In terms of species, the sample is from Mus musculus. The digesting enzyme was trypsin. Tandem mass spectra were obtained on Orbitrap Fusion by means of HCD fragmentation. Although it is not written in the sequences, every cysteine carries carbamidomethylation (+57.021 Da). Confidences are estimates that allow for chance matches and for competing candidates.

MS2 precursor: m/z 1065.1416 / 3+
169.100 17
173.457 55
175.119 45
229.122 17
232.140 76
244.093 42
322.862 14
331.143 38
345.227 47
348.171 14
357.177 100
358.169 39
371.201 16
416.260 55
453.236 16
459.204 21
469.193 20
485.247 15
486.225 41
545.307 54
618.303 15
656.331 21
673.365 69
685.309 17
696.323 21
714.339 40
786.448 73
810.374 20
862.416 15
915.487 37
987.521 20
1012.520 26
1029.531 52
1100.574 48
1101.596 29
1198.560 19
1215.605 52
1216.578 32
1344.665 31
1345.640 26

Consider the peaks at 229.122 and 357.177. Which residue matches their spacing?
Gap 128.055: glutamine (Q), residue mass 128.059.

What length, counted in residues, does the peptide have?
It contains 27 residues.

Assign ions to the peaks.
y1	175.119
b2	229.122
y2	232.140
DQ internal	244.093
y3	345.227
b3	357.177
y4	416.260
b4-NH3	453.236
y5	545.307
y6-NH3	656.331
y6	673.365
b6-H2O	696.323
b6	714.339
y7	786.448
b7-NH3	810.374
y8	915.487
y9-NH3	1012.520
y9	1029.531
y10	1100.574
b10	1198.560
y11	1215.605
y12	1344.665

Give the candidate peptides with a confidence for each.
  IDQIEDLQDQLEDM[+15.9949]M[+15.9949]EDANEIQEALGR	0.99

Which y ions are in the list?
y1, y2, y3, y4, y5, y6, y7, y8, y9, y10, y11 and y12.

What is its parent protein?
Charged multivesicular body protein 5 (Chmp5, Q9D7S9), residues 125 to 151.

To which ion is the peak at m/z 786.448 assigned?
The peak at m/z 786.448 belongs to y7, i.e. the last 7 residues (IQEALGR), charge 1+.